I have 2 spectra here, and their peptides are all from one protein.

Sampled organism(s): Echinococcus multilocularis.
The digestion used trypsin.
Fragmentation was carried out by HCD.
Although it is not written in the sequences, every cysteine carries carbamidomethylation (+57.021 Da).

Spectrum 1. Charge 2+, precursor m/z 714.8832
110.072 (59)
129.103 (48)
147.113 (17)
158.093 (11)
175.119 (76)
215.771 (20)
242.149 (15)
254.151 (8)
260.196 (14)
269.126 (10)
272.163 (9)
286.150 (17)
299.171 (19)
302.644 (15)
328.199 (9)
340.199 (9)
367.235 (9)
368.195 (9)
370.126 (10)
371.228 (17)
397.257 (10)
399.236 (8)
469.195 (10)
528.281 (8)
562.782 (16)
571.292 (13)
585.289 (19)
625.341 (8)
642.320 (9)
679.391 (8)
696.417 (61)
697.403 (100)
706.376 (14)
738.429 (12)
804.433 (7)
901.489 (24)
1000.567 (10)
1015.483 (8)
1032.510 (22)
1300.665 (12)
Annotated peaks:
110.07,Imm-H
129.10,y1-H2O
901.49,y7
1032.51,b9
585.29,b10²⁺
147.11,y1
706.38,precursor-NH3²⁺
260.20,y2
1300.67,y11
738.43,y6
397.26,y3
1000.57,y8
642.32,y11-NH3²⁺
625.34,y5
1015.48,b9-NH3
528.28,b5
804.43,b7
Likeliest peptide: KGNEVYLNNHLK
Certainty: 99%

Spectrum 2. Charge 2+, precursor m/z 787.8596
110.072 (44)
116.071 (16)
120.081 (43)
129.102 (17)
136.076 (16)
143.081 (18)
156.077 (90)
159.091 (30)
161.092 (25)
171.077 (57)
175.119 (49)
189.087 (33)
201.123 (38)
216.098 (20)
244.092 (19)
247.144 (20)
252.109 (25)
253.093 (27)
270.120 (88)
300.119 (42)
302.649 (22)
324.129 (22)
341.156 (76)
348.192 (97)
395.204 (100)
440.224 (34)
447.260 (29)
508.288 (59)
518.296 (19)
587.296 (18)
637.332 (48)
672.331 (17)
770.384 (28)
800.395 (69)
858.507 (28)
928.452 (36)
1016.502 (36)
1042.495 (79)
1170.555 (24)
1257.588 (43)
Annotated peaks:
395.20,y3
1042.50,y8
800.40,y6
508.29,y4
171.08,b2-H2O
175.12,y1
637.33,y5
1257.59,y10
300.12,b3-H2O
928.45,y7
189.09,b2
161.09,a2
1170.56,y9
216.10,int(SQ)
136.08,Imm-Y
Likeliest peptide: STESQNQYEIGYR
Certainty: 99%

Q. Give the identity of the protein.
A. Transmembrane 9 superfamily member (EmuJ_000488300, A0A068Y5R1).

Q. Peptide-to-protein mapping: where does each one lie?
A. STESQNQYEIGYR (162-174), KGNEVYLNNHLK (179-190).

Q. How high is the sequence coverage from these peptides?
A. Coverage 4% (25/641 residues).